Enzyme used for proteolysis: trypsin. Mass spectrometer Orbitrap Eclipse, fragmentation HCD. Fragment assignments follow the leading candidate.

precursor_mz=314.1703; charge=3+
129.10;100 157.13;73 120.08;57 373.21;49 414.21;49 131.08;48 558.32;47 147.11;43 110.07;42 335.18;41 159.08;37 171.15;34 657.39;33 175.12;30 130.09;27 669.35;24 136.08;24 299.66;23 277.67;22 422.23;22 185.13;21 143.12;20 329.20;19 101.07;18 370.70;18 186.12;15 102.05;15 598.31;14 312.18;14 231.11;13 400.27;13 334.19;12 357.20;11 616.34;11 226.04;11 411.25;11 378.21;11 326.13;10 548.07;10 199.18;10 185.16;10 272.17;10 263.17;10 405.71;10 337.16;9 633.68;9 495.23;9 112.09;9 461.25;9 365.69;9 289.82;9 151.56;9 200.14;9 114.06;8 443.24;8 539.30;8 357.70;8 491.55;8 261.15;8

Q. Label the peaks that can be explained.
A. 147.11 y(1) +K, 461.25 y(3) +QW, 598.31 y(4) +H, 299.66 y(4)++, 669.35 y(5) +A, 335.18 y(5)++, 370.70 y(6)++ +A, 414.21 y(7)++ +S, 129.10 y(1)-H2O, 130.09 y(1)-NH3, 443.24 y(3)-H2O, 337.16 internal-AHQ, 101.07 imm Q, 110.07 imm H

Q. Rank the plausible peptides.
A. LSAAHQWK (almost certain, 99%)

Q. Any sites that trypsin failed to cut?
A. None.